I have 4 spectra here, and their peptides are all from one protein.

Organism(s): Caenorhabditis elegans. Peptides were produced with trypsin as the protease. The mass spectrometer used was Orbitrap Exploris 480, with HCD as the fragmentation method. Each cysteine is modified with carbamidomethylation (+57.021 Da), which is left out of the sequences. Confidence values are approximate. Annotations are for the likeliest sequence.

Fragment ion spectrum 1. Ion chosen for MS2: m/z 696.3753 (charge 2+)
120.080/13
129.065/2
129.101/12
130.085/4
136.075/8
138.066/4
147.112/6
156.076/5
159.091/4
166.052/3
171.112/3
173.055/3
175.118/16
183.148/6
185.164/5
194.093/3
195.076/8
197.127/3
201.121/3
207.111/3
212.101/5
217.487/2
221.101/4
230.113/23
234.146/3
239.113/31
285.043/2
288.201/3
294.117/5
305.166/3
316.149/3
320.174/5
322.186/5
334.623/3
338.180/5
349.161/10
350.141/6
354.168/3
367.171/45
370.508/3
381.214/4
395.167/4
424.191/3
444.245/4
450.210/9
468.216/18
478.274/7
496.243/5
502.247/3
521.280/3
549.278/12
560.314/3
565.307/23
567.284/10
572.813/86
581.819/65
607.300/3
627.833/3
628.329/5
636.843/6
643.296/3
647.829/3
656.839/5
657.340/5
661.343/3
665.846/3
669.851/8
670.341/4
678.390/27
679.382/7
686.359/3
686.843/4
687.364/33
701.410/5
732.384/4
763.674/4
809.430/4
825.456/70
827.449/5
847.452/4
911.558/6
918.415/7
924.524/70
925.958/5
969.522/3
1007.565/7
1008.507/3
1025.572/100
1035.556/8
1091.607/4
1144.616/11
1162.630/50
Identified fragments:
175.118 y1
322.186 y2
478.274 y4
565.307 y5
678.390 y6
825.456 y7
924.524 y8
1025.572 y9
1162.630 y10
581.819 y10^2
230.113 b2
367.171 b3
468.216 b4
567.284 b5
1007.565 y9-H2O
1144.616 y10-H2O
572.813 y10-H2O^2
636.843 y11-H2O^2
212.101 b2-H2O
349.161 b3-H2O
350.141 b3-NH3
450.210 b4-H2O
549.278 b5-H2O
809.430 b7-H2O
687.364 parent-H2O^2
201.121 internal-TV
221.101 internal-HT-H2O
239.113 internal-HT
338.180 internal-HTV
120.080 F immonium
First choice: TQHTVFLSGVFR
Probability: 99%

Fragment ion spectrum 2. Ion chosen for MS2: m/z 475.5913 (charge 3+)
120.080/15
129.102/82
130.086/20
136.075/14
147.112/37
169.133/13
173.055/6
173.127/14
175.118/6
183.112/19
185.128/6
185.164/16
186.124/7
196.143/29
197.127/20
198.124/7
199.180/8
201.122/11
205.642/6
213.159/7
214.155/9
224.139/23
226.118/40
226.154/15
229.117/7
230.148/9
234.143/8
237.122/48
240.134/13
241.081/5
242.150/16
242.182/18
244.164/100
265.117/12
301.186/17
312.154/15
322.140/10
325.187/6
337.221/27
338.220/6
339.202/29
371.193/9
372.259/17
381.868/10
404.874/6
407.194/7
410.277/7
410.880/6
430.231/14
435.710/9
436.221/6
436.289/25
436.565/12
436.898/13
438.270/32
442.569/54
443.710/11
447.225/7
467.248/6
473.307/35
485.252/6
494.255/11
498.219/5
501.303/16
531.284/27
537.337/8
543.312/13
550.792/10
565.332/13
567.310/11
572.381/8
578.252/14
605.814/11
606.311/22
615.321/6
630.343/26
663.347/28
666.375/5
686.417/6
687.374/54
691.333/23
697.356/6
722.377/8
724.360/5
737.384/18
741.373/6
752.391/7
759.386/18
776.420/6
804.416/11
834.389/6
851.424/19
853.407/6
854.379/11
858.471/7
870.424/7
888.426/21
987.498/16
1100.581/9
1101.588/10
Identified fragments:
147.112 y1
244.164 y2
372.259 y3
501.303 y4
630.343 y5
759.386 y6
888.426 y7
987.498 y8
494.255 y8^2
1100.581 y9
550.792 y9^2
663.347 y11^2
442.569 y11^3
197.127 b2
325.187 b3
438.270 b4
537.337 b5
666.375 b6
129.102 y1-H2O
130.086 y1-NH3
226.154 y2-H2O
242.150 y4-H2O^2
741.373 y6-H2O
371.193 y6-H2O^2
870.424 y7-H2O
435.710 y7-H2O^2
485.252 y8-H2O^2
605.814 y10-H2O^2
606.311 y10-NH3^2
169.133 a2
410.277 a4
339.202 internal-PQL
567.310 internal-PQLVE
1101.588 y9 13C
First choice: VPQLVEEEEKPK
Probability: 99%

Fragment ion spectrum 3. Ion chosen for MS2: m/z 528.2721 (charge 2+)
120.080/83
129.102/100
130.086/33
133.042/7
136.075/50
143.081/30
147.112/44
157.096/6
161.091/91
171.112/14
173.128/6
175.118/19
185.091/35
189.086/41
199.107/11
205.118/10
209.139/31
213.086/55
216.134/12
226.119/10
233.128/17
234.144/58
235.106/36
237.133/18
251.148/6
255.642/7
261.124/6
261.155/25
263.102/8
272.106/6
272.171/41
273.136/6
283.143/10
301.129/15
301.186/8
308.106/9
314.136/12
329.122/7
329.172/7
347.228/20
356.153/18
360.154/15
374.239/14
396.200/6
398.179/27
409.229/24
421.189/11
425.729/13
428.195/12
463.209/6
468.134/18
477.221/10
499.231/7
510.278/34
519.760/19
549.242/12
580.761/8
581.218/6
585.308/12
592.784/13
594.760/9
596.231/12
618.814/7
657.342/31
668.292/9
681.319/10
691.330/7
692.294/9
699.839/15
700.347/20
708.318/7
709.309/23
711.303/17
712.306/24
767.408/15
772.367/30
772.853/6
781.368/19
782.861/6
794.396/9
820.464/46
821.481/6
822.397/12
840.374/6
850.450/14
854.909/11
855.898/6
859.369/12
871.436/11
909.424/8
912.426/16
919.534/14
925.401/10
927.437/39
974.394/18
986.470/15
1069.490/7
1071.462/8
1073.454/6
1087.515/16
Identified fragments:
147.112 y1
234.144 y2
347.228 y3
767.408 y6
927.437 y7
596.231 b4
709.309 b5
822.397 b6
909.424 b7
129.102 y1-H2O
130.086 y1-NH3
216.134 y2-H2O
272.106 b2-NH3
692.294 b5-NH3
681.319 a5
519.760 parent-NH3^2
374.239 internal-FIL
421.189 internal-CFI
468.134 internal-CCF
581.218 internal-CCFI
120.080 F immonium
133.042 C(cam) immonium
First choice: KCCFILSK
Probability: 99%

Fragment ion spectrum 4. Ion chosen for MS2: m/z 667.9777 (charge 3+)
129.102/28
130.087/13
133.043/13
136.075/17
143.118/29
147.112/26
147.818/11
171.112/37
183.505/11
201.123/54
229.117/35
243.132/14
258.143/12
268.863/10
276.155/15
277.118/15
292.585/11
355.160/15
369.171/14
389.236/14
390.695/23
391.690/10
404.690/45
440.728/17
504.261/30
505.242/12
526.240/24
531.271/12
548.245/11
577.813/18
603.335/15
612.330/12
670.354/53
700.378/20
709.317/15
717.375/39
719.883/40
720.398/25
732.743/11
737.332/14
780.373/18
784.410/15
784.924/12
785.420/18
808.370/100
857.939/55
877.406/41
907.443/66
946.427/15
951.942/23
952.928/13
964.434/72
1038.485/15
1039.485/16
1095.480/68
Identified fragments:
147.112 y1
276.155 y2
389.236 y3
504.261 y4
603.335 y5
717.375 y6
877.406 y7
964.434 y8
1095.480 y9
548.245 y9^2
951.942 y17^2
171.112 b2
526.240 b5
737.332 b7
369.171 b7^2
808.370 b8
404.690 b8^2
907.443 b9
1038.485 b10
129.102 y1-H2O
130.087 y1-NH3
258.143 y2-H2O
946.427 y8-H2O
143.118 a2
780.373 a8
201.123 internal-DL-CO
229.117 internal-DL
243.132 internal-LE
133.043 C(cam) immonium
1039.485 b10 13C
First choice: VAM[Oxidation]AHPNAVMSCNVDLEK
Probability: 99%

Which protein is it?
Probable coatomer subunit gamma (copg-1, Q22498).

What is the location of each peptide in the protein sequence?
KCCFILSK (39-46), VAMAHPNAVMSCNVDLEK (309-326), VPQLVEEEEKPK (589-600), TQHTVFLSGVFR (817-828).

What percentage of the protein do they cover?
The covered part amounts to 50 of 870 residues (6%).